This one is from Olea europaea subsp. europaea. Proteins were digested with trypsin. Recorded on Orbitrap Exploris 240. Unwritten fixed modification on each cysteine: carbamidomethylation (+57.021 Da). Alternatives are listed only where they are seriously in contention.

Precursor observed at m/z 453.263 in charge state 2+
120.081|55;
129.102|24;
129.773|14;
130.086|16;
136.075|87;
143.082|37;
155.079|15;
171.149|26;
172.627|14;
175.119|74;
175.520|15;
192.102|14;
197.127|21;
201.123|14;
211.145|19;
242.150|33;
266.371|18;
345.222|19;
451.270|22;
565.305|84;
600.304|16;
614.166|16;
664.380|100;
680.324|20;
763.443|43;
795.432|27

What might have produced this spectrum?
AAVVNLYR
Chance of being right: 0.99
Alternative assignments: none

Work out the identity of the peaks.
175.119  y1 +R
451.270  y3 +LY
565.305  y4 +N
664.380  y5 +V
763.443  y6 +V
143.082  b2 +AA
242.150  b3 +V
136.075  immonium Y

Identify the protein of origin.
Beta-glucosidase 46-like (OLEA9_A071571, A0A8S0UYD8), residues 247 to 254 (not unique: other genes encoding it, 1).

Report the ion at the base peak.
m/z 664.380, ion y5, the last 5 residues (VNLYR), charge 1+.

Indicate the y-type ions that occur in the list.
y1, y3, y4, y5 and y6.